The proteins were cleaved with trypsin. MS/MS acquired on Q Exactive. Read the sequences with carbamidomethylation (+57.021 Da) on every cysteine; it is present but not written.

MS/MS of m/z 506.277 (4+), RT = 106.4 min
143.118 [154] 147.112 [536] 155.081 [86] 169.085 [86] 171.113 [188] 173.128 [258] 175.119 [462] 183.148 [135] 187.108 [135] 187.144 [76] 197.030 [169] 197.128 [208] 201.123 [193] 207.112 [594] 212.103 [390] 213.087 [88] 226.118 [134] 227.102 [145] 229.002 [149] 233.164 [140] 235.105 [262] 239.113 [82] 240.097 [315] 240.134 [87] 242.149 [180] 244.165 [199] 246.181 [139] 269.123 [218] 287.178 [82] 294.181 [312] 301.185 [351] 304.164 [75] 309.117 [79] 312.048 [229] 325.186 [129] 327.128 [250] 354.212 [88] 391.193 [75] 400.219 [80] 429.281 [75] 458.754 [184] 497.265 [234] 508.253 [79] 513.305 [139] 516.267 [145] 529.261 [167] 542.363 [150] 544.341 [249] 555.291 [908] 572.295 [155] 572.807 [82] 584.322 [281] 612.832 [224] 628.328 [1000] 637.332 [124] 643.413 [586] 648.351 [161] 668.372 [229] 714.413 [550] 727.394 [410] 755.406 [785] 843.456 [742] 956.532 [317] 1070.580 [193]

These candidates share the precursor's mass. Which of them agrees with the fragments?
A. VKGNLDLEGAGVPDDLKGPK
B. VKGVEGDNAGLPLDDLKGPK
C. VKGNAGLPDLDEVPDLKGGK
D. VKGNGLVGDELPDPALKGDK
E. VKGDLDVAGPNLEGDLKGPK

E, i.e. VKGDLDVAGPNLEGDLKGPK. Looking at matched b and y ions, we get 5 for A, 7 for B, 2 for C, 3 for D and 16 for E.

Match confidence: confident
Annotation:
147.11	y1
226.12	internal-AGP
244.17	y2
269.12	internal-GPN
301.19	y3
325.19	internal-PNL
400.22	b4
429.28	y4
513.31	b5
542.36	y5
584.32	y11^2
612.83	y12^2
628.33	b6
648.35	y13^2
714.41	y7
727.39	b7
843.46	y8
956.53	y9
1070.58	y10